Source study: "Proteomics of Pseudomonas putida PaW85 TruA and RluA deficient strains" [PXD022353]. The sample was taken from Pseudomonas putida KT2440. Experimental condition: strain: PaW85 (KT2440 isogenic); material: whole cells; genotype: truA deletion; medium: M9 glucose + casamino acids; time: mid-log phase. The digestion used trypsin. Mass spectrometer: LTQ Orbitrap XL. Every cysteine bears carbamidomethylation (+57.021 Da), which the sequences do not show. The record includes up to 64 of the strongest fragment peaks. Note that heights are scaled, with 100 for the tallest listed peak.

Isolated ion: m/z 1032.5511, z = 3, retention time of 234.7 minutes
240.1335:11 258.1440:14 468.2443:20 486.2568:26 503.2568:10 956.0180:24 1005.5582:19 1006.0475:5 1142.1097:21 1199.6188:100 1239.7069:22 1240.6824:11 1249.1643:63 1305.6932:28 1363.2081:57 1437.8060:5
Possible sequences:
* LGSIDLVDCLVTDRTPTPALTQLLNQNK | strong
Explained intensity: 96%
Backbone bonds with an ion: 11 of 27
Protein match: DNA-binding transcriptional repressor-GlpR-glycerol-3-phosphate (glpR, Q88NX9)
Species: Pseudomonas putida
Measured neutral mass: 3094.631 Da
Order taken from the database: L1-S3, C9-L10, T12-T15, P16-T17, P18-L24, N25-K28
Assigned peaks: y21(2+) = 1199.62, y22(2+) = 1249.16, y24(2+) = 1363.21, y23(2+) = 1305.69, b5 = 486.26, y17(2+) = 956.02, y11 = 1239.71, y20(2+) = 1142.11, b5-H2O = 468.24, y18(2+) = 1005.56, b3 = 258.14, b3-H2O = 240.13, y4 = 503.26, y13 = 1437.81